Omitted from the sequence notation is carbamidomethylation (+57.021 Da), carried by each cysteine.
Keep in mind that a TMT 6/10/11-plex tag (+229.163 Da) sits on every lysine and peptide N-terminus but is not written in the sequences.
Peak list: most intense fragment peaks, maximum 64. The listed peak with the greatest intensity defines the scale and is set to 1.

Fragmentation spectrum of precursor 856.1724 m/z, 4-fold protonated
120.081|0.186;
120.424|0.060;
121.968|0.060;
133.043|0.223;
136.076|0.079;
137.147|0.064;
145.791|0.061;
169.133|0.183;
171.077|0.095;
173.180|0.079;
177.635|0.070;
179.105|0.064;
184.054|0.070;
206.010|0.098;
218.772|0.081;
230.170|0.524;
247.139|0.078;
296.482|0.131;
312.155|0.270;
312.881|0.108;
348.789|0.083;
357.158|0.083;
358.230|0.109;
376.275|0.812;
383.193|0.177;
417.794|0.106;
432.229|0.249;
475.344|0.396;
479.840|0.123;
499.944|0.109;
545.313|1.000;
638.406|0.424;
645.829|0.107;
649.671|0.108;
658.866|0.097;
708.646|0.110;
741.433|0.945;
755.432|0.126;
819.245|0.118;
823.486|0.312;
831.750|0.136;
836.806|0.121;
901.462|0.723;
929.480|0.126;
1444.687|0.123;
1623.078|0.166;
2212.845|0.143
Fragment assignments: 376.275 y1; 475.344 y2; 638.406 y3; 823.486 y5; 432.229 b2; 545.313 b3; 741.433 b5; 901.462 b6; 312.155 int. PVD; 357.158 int. PVC; 383.193 int. PVDA; 120.081 imm F; 133.043 imm C(cam); 136.076 imm Y; 230.170 whole tag
Plausible peptides:
- DSLPVCPVDASGCFTTEVTDFAGQYVK	90%
Mods: only the fixed ones; Chemical formula: C145[13C]8H235N33[15N]2O49S2; Calculated mass: 3420.6623 Da; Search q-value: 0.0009; Protein: Isoleucine--tRNA ligase, cytoplasmic (IARS1, P41252); Protein's organism: Homo sapiens; Order not fixed by the main ion series: D1-S2, P4-V5, P7-A22, G23-Q24

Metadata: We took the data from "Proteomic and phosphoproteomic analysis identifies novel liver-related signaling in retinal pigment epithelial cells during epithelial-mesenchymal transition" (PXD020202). This sample is of Homo sapiens origin. Urea lysis, reduction/alkylation, trypsin digestion, TMT 10-plex labelling, high-pH reversed-phase fractionation (24 global, 12 Fe3+-IMAC phospho fractions), nano C18 LC on Q Exactive, data-dependent HCD top 12. Protease used: trypsin. Measured on Q Exactive. Peaks come from MaxQuant's processed lists, in which most multiply charged fragments are given as 1+.